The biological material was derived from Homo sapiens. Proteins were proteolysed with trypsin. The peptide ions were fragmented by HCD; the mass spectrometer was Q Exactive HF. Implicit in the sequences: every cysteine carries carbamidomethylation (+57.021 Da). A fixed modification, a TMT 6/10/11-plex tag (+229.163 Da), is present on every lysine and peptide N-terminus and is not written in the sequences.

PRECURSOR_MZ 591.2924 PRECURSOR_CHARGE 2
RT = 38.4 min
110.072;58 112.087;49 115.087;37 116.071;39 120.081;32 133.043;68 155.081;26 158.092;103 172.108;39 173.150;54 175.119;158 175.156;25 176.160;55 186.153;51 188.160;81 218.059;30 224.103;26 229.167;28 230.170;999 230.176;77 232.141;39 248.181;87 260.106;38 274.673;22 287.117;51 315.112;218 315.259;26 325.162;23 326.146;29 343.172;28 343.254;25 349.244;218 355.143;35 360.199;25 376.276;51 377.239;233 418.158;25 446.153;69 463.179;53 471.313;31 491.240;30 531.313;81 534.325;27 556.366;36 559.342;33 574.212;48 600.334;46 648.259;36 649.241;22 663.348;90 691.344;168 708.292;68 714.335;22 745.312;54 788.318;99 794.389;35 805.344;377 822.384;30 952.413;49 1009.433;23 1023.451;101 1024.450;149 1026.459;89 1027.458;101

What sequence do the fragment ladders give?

The precursor appears at m/z 591.2924 with charge 2+; its neutral mass is 1180.570 Da.

Starting from water plus a proton (19.018), the y series reads from the C-terminus:
y1 175.119: +156.101 = R
y2 232.141: +57.022 = G
y3 360.199: +128.058 = Q
y4 491.240: +131.041 = M
y6 708.292: +217.052 = a mass that would fit C(+57.02) + G
y7 805.344: +97.052 = P
Going from the last y ion to the whole peptide (MH+): 376.23 = F with the terminal +229.16

Starting from a proton (1.007), the b series reads from the N-terminus:
b1 377.239: +376.232 = F with the terminal +229.16
b3 531.313: +154.074 = a mass that would fit G + P
b4 691.344: +160.031 = C(+57.02)
b5 822.384: +131.040 = M
From the last b ion to the whole peptide (MH+, less water): 341.18 = an unassigned stretch

Between the cleavages of b 531.313 and y 708.292, by the precursor mass: 57.02 = G

The match is FPGCMQGR (calculated mass 1180.568 Da).

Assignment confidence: confident, 99%
Fragment ions: Imm-R-NH3 = 112.087 | Imm-F = 120.081 | Imm-C(cam) = 133.043 | y1-NH3 = 158.092 | y1 = 175.119 | cleaved tag = 230.170 | y2 = 232.141 | int PGC = 315.112 | y3-NH3 = 343.172 | a1 = 349.244 | y3 = 360.199 | b1 = 377.239 | int PGCM = 446.153 | y4 = 491.240 | b3 = 531.313 | int PGCMQ = 574.212 | a4 = 663.348 | b4 = 691.344 | y6 = 708.292 | y7-NH3 = 788.318 | a5 = 794.389 | y7 = 805.344 | b5 = 822.384